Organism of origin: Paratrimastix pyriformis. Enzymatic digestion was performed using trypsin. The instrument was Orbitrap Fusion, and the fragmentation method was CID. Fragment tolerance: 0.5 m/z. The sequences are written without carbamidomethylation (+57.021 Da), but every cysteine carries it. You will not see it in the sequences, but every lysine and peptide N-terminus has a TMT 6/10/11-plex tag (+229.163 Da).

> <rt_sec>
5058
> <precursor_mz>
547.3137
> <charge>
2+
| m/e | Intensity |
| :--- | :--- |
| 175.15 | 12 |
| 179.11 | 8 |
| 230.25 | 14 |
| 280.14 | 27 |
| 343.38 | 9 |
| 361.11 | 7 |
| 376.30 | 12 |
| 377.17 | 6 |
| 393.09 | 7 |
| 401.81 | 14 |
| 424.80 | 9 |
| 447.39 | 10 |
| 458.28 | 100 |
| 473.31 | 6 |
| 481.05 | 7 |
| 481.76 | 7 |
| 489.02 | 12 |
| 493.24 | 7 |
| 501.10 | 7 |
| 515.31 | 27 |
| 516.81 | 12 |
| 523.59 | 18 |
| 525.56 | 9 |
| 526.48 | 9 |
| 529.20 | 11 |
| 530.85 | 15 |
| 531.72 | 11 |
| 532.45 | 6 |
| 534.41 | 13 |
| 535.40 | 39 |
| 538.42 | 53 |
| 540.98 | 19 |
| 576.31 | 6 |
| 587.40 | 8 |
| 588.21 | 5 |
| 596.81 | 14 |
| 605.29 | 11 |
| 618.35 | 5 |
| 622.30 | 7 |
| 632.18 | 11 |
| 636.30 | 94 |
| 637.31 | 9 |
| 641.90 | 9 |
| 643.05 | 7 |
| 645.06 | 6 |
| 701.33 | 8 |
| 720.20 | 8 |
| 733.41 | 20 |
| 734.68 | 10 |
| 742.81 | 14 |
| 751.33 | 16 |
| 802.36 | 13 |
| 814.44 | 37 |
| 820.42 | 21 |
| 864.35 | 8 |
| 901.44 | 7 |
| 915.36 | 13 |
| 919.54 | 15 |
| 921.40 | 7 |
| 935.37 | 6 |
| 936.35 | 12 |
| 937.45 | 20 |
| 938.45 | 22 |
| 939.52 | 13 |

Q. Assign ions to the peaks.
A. 175.15 -> y1 +R | 361.11 -> y3 +SV | 636.30 -> y5 +FQ | 751.33 -> y6 +D | 376.30 -> y6++ | 343.38 -> b1 +L | 458.28 -> b2 +D | 605.29 -> b3 +F | 733.41 -> b4 +Q | 820.42 -> b5 +S | 919.54 -> b6 +V | 618.35 -> y5-H2O | 587.40 -> b3-H2O | 802.36 -> b5-H2O | 901.44 -> b6-H2O | 538.42 -> precursor-H2O++ | 637.31 -> y5 isotope

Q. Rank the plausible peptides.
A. LDFQSVR 99%

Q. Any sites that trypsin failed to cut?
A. Zero missed sites.

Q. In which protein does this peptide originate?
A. NADPH--hemoprotein reductase (PAPYR_1254, A0ABQ8UUH2), residues 440 to 446.

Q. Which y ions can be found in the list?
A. y1, y3, y5 and y6.